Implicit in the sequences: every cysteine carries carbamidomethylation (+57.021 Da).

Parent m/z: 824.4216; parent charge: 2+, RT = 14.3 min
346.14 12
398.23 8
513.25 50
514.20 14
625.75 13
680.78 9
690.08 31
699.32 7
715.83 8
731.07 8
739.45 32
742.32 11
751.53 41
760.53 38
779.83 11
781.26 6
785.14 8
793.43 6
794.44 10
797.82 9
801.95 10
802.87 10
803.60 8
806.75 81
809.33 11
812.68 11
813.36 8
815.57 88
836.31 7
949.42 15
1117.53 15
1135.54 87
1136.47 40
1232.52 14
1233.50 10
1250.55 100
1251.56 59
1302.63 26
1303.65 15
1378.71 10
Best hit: AVVKDGELCSAGDKAK
Certainty: 0.99
Modified residues: only the fixed ones
Measured neutral mass: 1646.829 Da
Residues whose order the peaks leave open: A1-V2, G6-E7, C9-D13
Peak annotations: 346.14 (y3), 398.23 (b4), 513.25 (b5), 514.20 (b5 13C), 625.75 (y12 2+), 680.78 (y13-H2O 2+), 690.08 (y13 2+), 699.32 (b7), 715.83 (b14 2+), 739.45 (y14 2+), 751.53 (b15 2+), 779.83 (y15-H2O 2+), 794.44 (b8-H2O), 815.57 (precursor-H2O 2+), 836.31 (y8), 949.42 (y9), 1117.53 (y11-H2O), 1135.54 (y11), 1136.47 (y11 13C), 1232.52 (y12-H2O), 1250.55 (y12), 1251.56 (y12 13C), 1302.63 (b13), 1303.65 (b13 13C), 1378.71 (y13)

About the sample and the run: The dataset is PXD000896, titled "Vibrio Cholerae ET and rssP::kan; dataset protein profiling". Taxon: Vibrio cholerae. Conditions of this sample: strain: N16961 (El Tor O1); material: culture supernatant; genotype: wild type; medium: LB broth; fraction: gel segment 10. The digestion used trypsin. The spectra were recorded on LTQ Orbitrap Velos. The fragment scans are low resolution (about ±0.5 m/z).